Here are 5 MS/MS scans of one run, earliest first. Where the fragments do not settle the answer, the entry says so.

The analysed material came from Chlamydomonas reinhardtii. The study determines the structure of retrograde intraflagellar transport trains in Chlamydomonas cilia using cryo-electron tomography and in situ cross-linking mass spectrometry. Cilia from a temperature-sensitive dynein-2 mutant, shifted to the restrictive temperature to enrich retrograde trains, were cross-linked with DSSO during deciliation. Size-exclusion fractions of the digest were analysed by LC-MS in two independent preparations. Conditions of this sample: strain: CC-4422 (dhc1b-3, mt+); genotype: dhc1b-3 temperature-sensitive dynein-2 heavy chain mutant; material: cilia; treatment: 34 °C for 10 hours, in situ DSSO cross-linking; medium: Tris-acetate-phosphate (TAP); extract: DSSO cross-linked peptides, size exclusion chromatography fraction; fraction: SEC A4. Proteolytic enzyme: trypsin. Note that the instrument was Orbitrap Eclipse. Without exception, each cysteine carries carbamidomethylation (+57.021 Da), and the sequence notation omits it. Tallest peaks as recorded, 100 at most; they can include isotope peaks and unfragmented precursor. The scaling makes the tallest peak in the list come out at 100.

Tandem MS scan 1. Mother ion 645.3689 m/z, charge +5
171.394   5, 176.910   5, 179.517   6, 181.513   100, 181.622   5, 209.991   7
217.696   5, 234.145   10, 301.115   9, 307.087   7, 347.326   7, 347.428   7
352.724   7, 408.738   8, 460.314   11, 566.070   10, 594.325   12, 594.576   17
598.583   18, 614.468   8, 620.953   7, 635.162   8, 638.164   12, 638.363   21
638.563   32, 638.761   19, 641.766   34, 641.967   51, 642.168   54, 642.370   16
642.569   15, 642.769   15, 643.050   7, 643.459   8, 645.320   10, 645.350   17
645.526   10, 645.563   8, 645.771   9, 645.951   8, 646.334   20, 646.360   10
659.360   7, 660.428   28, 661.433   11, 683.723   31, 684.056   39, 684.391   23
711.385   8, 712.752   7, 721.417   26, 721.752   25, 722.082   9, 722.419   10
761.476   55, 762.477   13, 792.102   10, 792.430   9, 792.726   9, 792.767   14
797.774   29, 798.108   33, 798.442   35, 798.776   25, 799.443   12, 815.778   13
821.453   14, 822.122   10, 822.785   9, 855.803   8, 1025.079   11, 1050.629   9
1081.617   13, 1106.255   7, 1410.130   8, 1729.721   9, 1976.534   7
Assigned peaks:
761.476: y7
642.168: p-NH3 5+ M+1
641.967: p-NH3 5+
684.056: b18 3+ M+1
798.442: b21 3+ M+2
641.766: p-H2O 5+
798.108: b21 3+ M+1
683.723: b18 3+
797.774: b21 3+
660.428: y6
721.417: b19 3+
721.752: b19 3+ M+1
798.776: b21 3+ M+3
684.391: b18 3+ M+2
642.370: p-NH3 5+ M+2
642.569: p-NH3 5+ M+3
821.453: b22 3+
762.477: y7 M+1
1081.617: b19 2+
1025.079: b18 2+
661.433: y6 M+1
460.314: y4
722.419: b19 3+ M+3
234.145: y2
722.082: b19 3+ M+2
301.115: int(NDA)
408.738: b7 2+
Sequence: KIKDVMTPKPITVRPETNLNDATSILISK [0.90]
PTMs: none
Measured neutral mass: 3221.808 Da
Residues the ladder does not order: K1-T7, P8-N18, N20-D21, S24-I25, S28-K29

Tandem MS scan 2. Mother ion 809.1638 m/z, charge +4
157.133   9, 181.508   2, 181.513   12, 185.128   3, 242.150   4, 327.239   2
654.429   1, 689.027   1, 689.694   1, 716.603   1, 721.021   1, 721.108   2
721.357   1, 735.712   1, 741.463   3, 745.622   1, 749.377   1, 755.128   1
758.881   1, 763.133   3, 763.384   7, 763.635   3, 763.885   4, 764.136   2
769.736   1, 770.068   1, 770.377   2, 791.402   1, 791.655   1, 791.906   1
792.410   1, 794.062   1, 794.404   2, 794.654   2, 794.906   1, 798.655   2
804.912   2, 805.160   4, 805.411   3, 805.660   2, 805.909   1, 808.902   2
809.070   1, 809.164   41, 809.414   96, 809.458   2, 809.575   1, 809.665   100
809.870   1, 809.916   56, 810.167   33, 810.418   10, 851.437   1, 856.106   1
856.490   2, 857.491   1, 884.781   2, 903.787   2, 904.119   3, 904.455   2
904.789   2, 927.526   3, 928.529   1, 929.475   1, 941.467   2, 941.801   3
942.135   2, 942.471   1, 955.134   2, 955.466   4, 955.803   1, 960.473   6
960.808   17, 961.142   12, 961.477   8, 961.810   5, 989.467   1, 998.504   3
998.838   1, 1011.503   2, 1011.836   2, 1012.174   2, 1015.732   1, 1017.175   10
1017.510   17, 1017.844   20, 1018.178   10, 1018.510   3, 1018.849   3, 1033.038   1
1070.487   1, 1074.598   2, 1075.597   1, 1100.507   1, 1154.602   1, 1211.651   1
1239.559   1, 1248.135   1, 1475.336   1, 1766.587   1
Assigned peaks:
809.665: p 4+ M+2
809.414: p 4+ M+1
809.916: p 4+ M+3
809.164: p 4+
1017.844: y29 3+ M+2
960.808: y27 3+ M+1
1017.510: y29 3+ M+1
961.142: y27 3+ M+2
1018.178: y29 3+ M+3
1017.175: y29 3+
157.133: a2
961.477: y27 3+ M+3
763.384: y29 4+ M+1
960.473: y27 3+
805.160: p-NH3 4+ M+1
242.150: b3
763.885: y29 4+ M+3
185.128: b2
927.526: y9
763.133: y29 4+
941.801: y26 3+ M+1
763.635: y29 4+ M+2
805.411: p-NH3 4+ M+2
741.463: y7
941.467: y26 3+
805.660: p-NH3 4+ M+3
804.912: p-NH3 4+
856.490: y8
1074.598: y10
942.135: y26 3+ M+2
791.906: y30 4+ M+2
1075.597: y10 M+1
769.736: y20 3+
942.471: y26 3+ M+3
791.655: y30 4+ M+1
654.429: y6
791.402: y30 4+
1211.651: y11
928.529: y9 M+1
770.068: y20 3+ M+1
851.437: y15 2+
857.491: y8 M+1
Sequence: AIGLGNGSAADKDAYKAYQQHFADSPVAVLR [0.90]
PTMs: none
Measured neutral mass: 3232.626 Da
Residues the ladder does not order: N6-D11, K12-K16, A17-Q20, P26-R31

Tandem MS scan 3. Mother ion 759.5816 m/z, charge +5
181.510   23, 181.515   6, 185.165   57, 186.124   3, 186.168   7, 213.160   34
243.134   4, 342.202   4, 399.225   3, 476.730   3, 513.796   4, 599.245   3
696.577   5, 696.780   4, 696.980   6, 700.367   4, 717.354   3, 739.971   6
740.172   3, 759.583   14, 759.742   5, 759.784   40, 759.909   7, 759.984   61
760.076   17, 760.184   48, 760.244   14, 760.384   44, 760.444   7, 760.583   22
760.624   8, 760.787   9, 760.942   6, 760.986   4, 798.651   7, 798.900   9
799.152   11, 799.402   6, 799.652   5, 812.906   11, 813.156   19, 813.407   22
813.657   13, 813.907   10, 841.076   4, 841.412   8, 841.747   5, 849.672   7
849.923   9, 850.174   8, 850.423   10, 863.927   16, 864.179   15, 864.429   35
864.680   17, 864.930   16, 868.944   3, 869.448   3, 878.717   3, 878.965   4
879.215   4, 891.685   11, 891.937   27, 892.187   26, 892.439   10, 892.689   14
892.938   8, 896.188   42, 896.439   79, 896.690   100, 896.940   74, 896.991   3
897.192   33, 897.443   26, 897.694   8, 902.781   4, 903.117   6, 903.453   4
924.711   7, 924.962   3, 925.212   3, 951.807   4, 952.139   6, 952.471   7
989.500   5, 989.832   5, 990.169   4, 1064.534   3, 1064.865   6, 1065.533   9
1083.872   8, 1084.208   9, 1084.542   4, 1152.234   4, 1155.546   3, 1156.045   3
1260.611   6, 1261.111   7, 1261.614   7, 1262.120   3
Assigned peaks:
759.984: p 5+ M+2
185.165: a2
760.184: p 5+ M+3
759.784: p 5+ M+1
213.160: b2
759.583: p 5+
186.168: a2 M+1
1261.111: y22 2+ M+1
1261.614: y22 2+ M+2
1064.865: y28 3+ M+1
1260.611: y22 2+
700.367: b7
342.202: b3
869.448: y15 2+ M+1
1156.045: y20 2+ M+1
476.730: y8 2+
1262.120: y22 2+ M+3
399.225: b4
868.944: y15 2+
1064.534: y28 3+
1155.546: y20 2+
Sequence: VIEGFGPELFGKPLDEDDVVKTEVVEHDGGLYYK [0.99]
PTMs: none
Measured neutral mass: 3792.872 Da
Residues the ladder does not order: V1-I2, F5-G6, E8-K12, P13-L14, D15-V19, V20-E26, H27-K34

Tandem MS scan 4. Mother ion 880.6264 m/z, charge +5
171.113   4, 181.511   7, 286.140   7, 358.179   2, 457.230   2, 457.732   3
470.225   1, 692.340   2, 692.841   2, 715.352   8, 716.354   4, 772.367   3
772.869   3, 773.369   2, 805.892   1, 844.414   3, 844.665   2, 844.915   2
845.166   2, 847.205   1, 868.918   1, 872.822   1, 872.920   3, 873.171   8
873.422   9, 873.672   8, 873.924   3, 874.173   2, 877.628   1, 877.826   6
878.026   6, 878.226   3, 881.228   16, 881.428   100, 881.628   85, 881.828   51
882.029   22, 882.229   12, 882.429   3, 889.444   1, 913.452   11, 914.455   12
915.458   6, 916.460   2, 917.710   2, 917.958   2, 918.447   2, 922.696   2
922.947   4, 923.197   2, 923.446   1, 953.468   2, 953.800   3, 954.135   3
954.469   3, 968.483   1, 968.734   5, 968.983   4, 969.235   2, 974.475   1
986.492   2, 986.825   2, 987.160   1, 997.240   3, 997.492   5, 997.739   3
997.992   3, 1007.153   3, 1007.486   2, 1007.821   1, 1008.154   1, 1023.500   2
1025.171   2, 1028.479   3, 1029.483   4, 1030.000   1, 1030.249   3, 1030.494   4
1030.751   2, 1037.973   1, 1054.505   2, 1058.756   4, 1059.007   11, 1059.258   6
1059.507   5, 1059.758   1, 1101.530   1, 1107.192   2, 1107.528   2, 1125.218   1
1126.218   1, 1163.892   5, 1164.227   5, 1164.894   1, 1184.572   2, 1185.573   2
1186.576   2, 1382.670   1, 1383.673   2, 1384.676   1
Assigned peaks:
914.455: y7 M+1
913.452: y7
715.352: y5
286.140: b3
915.458: y7 M+2
171.113: b2
716.354: y5 M+1
1028.479: y8
1185.573: y10 M+1
457.230: y7 2+
358.179: y5 2+
1184.572: y10
916.460: y7 M+3
1383.673: b26 2+
1186.576: y10 M+2
470.225: int(PTGVD)
1382.670: y12
Sequence: GLDMDGFLEDIKHAPAGSVFLLHACAHNPTGVDPTPEQWR [0.90]
PTMs: only the fixed ones
Measured neutral mass: 4398.096 Da
Residues the ladder does not order: G1-L2, M4-A26, H27-N28, P29-T30, G31-V32, P34-T35, P36-R40

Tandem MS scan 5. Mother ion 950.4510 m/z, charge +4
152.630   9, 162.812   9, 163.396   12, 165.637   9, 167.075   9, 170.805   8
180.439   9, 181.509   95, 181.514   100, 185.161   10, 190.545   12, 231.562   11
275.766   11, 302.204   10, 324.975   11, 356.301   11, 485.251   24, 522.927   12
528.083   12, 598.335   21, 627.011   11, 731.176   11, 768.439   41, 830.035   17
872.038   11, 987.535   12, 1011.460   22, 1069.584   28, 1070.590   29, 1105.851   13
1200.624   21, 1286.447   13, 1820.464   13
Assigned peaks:
768.439: y6
1070.590: y9 M+1
1069.584: y9
485.251: y3
1200.624: y10
598.335: y4
Sequence: QHCDSHHISLPPSASQVSCLDELMGMLGIIYFR [0.60] / something unlisted [0.40]
Measured neutral mass: 3797.775 Da